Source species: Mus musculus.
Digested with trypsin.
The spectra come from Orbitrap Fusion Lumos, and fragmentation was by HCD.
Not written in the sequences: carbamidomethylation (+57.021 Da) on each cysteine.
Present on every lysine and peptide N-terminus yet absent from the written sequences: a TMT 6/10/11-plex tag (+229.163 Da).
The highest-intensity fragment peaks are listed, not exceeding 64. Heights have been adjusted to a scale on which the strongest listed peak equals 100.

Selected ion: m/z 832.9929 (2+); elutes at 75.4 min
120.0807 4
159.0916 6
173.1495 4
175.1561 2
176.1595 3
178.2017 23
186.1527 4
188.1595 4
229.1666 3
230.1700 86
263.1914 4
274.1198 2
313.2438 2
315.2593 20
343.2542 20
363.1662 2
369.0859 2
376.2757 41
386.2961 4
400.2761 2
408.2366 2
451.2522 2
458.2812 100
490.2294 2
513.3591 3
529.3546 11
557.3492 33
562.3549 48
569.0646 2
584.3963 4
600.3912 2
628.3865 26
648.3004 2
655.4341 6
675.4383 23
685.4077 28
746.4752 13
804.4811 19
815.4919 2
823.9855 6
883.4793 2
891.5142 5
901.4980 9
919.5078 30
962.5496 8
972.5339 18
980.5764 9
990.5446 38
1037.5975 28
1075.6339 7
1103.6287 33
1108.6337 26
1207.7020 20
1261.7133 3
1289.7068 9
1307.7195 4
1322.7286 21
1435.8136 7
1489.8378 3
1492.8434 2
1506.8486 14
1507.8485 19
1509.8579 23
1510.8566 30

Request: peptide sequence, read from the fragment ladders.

Precursor m/z 832.9929, charge 2+, neutral mass 1663.971 Da.

Here is the y series, read from the C-terminus and starting from water plus a proton (19.018):
y1 376.2757: +357.2579 = K(+229.16)
y2 562.3549: +186.0792 = W
y3 675.4383: +113.0834 = L/I
y4 746.4752: +71.0369 = A
y6 980.5764: +234.1012 = tentatively A + Y, or F + S, or H + P, order unknown
y7 1037.5975: +57.0211 = G
y8 1108.6337: +71.0362 = A
y9 1207.7020: +99.0683 = V
y10 1322.7286: +115.0266 = D
How far from the last y ion to MH+? 342.25 = L/I with the terminal +229.16

b ladder, read from the N-terminal end, beginning with a proton (1.007):
b1 343.2542: +342.2469 = L/I with the terminal +229.16
b2 458.2812: +115.0270 = D
b3 557.3492: +99.0680 = V
b4 628.3865: +71.0373 = A
b5 685.4077: +57.0212 = G
b7 919.5078: +234.1001 = tentatively A + Y, or F + S, or H + P, order unknown
b8 990.5446: +71.0368 = A
b9 1103.6287: +113.0841 = L/I
b10 1289.7068: +186.0781 = W
Remainder from the last b ion to MH+ minus water: 357.26 = K(+229.16)

From these steps alone: LDVAG(234.1001 Da)ALWK. Read L as L or I.

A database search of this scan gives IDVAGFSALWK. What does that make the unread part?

234.1001: FS, 234.100 by calculation
The peptide's calculated mass is 1663.970 Da.

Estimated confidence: confident
Fragment assignments: 120.0807 imm F; 159.0916 imm W; 230.1700 intact tag; 315.2593 a1; 343.2542 b1; 363.1662 int AGFS; 376.2757 y1; 458.2812 b2; 529.3546 a3; 557.3492 b3; 562.3549 y2; 600.3912 a4; 628.3865 b4; 675.4383 y3; 685.4077 b5; 746.4752 y4; 815.4919 y5-H2O; 823.9855 precursor-H2O²⁺; 891.5142 a7; 901.4980 b7-H2O; 919.5078 b7; 962.5496 a8; 972.5339 b8-H2O; 980.5764 y6; 990.5446 b8; 1037.5975 y7; 1075.6339 a9; 1103.6287 b9; 1108.6337 y8; 1207.7020 y9; 1261.7133 a10; 1289.7068 b10; 1322.7286 y10